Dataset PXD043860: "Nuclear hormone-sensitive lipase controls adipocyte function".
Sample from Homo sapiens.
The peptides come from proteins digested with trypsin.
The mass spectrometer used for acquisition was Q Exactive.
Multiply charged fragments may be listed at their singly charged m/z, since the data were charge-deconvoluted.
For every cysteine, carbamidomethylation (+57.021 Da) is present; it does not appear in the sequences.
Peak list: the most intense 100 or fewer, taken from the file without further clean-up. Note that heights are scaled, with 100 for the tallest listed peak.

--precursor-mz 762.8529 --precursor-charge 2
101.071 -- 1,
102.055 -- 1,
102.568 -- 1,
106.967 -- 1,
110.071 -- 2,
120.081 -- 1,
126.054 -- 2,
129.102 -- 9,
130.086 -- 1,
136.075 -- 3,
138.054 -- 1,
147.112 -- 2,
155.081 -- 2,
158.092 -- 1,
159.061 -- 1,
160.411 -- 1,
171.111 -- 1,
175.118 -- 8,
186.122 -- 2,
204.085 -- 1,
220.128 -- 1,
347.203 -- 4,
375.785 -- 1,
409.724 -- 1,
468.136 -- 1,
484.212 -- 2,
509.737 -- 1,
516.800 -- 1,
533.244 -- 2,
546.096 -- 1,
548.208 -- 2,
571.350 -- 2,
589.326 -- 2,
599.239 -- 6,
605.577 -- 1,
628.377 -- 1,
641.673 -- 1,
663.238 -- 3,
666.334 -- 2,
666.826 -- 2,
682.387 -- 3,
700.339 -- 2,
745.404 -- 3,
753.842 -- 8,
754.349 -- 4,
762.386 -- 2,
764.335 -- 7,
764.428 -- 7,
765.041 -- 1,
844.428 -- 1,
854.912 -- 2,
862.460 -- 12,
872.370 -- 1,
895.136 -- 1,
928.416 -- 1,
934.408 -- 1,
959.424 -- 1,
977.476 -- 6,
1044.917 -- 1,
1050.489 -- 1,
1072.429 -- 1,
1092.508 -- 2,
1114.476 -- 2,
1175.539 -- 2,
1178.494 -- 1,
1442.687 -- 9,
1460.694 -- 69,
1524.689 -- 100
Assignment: ERM(+15.99)DDSSVLEATR
Confidence: confident
Formula: C59H101N19O26S
Calculated mass: 1523.6886 Da
Precursor mass error: +1.7 ppm
Explained intensity: 49%
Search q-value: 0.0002
Measured neutral mass: 1523.691 Da
Explained peaks: a1 = 102.055 | y1-NH3 = 158.092 | y1 = 175.118 | y3 = 347.203 | b4-CH4SO = 484.212 | b4 = 548.208 | y5 = 589.326 | b5-CH4SO = 599.239 | b5 = 663.238 | prec-H2O^2+ = 753.842 | prec-H2O^2+ iso1 = 754.349 | y8 = 862.460 | b8-CH4SO = 872.370 | y9 = 977.476 | y10 = 1092.508 | b10 = 1178.494 | prec = 1524.689